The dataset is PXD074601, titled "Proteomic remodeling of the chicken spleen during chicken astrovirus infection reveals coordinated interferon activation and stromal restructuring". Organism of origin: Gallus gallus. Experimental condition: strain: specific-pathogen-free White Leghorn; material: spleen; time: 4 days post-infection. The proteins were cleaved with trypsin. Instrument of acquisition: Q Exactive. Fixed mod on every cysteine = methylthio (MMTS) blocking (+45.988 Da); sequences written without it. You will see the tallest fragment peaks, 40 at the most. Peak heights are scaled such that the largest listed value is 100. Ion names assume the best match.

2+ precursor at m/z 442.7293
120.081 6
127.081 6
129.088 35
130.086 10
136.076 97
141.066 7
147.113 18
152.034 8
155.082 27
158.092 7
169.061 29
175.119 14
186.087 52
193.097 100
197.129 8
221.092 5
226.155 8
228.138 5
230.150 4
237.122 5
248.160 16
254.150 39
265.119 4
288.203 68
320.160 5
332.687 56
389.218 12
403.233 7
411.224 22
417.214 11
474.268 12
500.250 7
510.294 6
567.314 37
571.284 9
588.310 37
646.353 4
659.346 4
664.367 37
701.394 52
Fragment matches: 130.09 [y1-NH3], 136.08 [imm(Y)], 147.11 [y1], 155.08 [internal PG], 193.10 [a2], 221.09 [b2], 230.15 [y2-H2O], 237.12 [internal YT-CO], 248.16 [y2], 254.15 [internal PGV], 265.12 [internal YT], 320.16 [internal GVY], 332.69 [y6++], 411.22 [y3], 417.21 [internal YPGV], 510.29 [y4], 567.31 [y5], 646.35 [y6-H2O], 664.37 [y6]
ID: GYPGVYTK
ID confidence: 0.99
Formula: C42H61N9O12
Calculated mass: 883.4440 Da
Precursor error: +0.1 ppm
Matched intensity: 56%
Observed mass: 883.444 Da
Stretches of unproven order: G1-Y2